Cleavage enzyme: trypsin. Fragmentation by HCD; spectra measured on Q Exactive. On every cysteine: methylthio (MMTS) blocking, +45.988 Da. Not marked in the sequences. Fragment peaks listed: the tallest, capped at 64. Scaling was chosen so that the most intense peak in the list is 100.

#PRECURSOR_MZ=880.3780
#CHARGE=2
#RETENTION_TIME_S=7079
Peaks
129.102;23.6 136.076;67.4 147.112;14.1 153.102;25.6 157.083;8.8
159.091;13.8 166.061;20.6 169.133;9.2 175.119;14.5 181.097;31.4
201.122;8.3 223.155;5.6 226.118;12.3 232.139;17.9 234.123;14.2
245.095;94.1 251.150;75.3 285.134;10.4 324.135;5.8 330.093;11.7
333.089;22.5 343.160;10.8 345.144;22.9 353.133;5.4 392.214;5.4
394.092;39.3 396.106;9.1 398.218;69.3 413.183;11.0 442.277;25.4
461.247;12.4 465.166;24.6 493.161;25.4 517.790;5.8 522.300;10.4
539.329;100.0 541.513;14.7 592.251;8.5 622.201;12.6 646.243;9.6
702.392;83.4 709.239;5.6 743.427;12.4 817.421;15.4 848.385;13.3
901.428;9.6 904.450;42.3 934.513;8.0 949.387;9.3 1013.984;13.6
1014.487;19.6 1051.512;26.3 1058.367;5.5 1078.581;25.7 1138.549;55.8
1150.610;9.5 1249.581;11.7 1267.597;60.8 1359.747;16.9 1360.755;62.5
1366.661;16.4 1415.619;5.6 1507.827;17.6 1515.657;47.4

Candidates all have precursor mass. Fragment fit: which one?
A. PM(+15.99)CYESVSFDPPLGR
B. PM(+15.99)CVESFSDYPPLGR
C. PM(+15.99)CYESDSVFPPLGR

B
A count of matched b and y ions gives 8 for A, 18 for B and 8 for C.

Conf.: 0.95
Assigned peaks:
  175.119 y1 +R
  232.139 y2 +G
  442.277 y4 +PL
  539.329 y5 +P
  702.392 y6 +Y
  817.421 y7 +D
  904.450 y8 +S
  1051.512 y9 +F
  1138.549 y10 +S
  1267.597 y11 +E
  1366.661 y12 +V
  1515.657 y13 +C
  245.095 b2 +PM(+15.99)
  394.092 b3 +C
  493.161 b4 +V
  622.201 b5 +E
  709.239 b6 +S
  1058.367 b9 +FSD
  522.300 y5-NH3
  1249.581 y11-H2O
  181.097 b2-CH4SO
  330.093 b3-CH4SO
  465.166 a4
  396.106 int(M(+15.99)CV)
  136.076 immonium Y